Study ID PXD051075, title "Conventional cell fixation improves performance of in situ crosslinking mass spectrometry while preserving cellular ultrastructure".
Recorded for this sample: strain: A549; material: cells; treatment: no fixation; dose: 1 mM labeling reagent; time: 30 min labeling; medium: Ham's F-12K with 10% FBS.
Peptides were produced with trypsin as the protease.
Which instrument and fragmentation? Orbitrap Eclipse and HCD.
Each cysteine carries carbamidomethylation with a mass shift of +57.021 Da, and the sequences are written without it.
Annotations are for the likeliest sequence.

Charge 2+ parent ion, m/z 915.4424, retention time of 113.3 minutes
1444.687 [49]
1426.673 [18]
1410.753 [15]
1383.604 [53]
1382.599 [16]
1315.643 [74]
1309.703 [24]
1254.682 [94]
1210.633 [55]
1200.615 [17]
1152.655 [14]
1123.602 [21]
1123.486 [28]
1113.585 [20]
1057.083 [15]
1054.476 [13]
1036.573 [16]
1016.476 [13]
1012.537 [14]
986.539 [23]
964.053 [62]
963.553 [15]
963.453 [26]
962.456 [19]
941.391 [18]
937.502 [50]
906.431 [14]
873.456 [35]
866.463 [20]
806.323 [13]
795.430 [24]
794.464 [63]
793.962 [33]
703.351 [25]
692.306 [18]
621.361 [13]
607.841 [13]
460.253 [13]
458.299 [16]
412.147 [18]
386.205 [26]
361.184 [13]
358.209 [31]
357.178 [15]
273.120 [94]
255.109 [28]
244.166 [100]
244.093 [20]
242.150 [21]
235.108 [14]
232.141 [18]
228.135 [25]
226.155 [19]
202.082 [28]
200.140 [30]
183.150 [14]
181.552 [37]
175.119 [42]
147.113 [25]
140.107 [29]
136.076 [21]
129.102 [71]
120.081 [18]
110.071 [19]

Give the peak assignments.
m/z 244.17: y2
m/z 273.12: b3
m/z 1315.64: y11
m/z 129.10: y1-H2O
m/z 1444.69: y12
m/z 358.21: a4
m/z 255.11: b3-H2O
m/z 386.21: b4
m/z 147.11: y1
m/z 136.08: imm. Y
m/z 1113.59: y9
m/z 226.16: y2-H2O
m/z 1426.67: y12-H2O
m/z 1200.62: y10
m/z 458.30: y4
m/z 357.18: NLE internal
m/z 1012.54: y8
m/z 621.36: y5

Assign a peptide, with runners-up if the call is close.
#1 ASNLEN[Deamidated]STYDLYTIPK: 99%

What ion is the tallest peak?
mz=244.166; ion=y2; description=the last 2 residues (PK), charge 1+